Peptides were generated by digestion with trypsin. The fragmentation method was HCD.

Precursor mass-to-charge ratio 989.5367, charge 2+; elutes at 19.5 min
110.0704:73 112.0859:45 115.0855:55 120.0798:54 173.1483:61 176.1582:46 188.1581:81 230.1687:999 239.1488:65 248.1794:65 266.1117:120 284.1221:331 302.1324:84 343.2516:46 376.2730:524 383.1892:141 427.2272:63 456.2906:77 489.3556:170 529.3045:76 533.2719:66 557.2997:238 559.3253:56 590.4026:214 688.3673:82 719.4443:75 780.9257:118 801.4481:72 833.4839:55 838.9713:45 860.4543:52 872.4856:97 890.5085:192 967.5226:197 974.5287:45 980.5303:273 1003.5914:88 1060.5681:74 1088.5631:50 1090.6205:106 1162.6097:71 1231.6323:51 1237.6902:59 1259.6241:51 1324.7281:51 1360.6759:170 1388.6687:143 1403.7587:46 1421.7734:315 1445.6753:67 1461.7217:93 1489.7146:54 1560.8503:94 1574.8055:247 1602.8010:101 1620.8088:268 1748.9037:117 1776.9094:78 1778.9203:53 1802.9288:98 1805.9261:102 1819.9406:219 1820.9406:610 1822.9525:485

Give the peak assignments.
376.2730 = y1 | 489.3556 = y2 | 590.4026 = y3 | 719.4443 = y4 | 833.4839 = y5 | 890.5085 = y6 | 1003.5914 = y7 | 1090.6205 = y8 | 1237.6902 = y9 | 1324.7281 = y10 | 1421.7734 = y11 | 838.9713 = y13^2 | 302.1324 = b3 | 557.2997 = b5 | 1088.5631 = b10 | 1259.6241 = b12 | 1388.6687 = b13 | 1489.7146 = b14 | 1602.8010 = b15 | 1403.7587 = y11-H2O | 1560.8503 = y12-NH3 | 780.9257 = y12-NH3^2 | 284.1221 = b3-H2O | 383.1892 = b4-H2O | 529.3045 = a5 | 1060.5681 = a10 | 1231.6323 = a12 | 1360.6759 = a13 | 1461.7217 = a14 | 1574.8055 = a15 | 980.5303 = p-H2O^2 | 112.0859 = imm R-NH3 | 120.0798 = imm F | 230.1687 = cleaved tag

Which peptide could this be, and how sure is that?
* [+42.0106]-ASTVRPSFSLGNETLK[+229.1629] (high)

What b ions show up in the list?
b3, b5, b10, b12, b13, b14 and b15.